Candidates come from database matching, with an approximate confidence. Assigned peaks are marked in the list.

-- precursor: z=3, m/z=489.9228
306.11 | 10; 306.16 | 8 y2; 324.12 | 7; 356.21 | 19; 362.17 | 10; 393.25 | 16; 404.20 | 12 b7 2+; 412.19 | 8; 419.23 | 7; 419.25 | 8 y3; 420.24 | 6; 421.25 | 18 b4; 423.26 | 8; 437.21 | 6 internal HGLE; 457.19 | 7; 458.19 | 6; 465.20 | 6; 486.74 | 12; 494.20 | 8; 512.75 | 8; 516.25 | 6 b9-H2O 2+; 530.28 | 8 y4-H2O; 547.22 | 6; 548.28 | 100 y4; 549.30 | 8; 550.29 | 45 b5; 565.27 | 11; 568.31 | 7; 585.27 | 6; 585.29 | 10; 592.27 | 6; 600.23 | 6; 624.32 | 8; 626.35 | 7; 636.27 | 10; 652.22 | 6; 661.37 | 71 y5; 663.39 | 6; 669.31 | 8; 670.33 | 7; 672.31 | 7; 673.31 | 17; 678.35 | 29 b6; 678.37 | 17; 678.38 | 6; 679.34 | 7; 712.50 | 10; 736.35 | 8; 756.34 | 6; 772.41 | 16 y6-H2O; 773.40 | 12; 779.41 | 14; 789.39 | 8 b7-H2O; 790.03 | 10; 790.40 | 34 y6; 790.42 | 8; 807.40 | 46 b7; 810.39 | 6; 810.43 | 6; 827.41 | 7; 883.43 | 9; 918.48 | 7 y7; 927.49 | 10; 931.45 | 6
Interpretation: IHGLEQELELMR
Chance of being right: 0.99
PTMs: none
Precursor mass error: -5.8 ppm
Explained intensity: 51%
Bonds covered: 7 of 11
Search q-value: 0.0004
Residues whose order the peaks leave open: I1-L4, M11-R12

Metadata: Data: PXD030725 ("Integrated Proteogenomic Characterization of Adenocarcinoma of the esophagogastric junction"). The biological material was derived from Homo sapiens. Tissue ground under liquid nitrogen, lysed, TCA precipitated, trypsin digested; phosphopeptides enriched by IMAC; nanoElute reversed-phase gradient, timsTOF Pro in PASEF mode. Sample details: material: esophagogastric junction tissue. Cleaved with trypsin.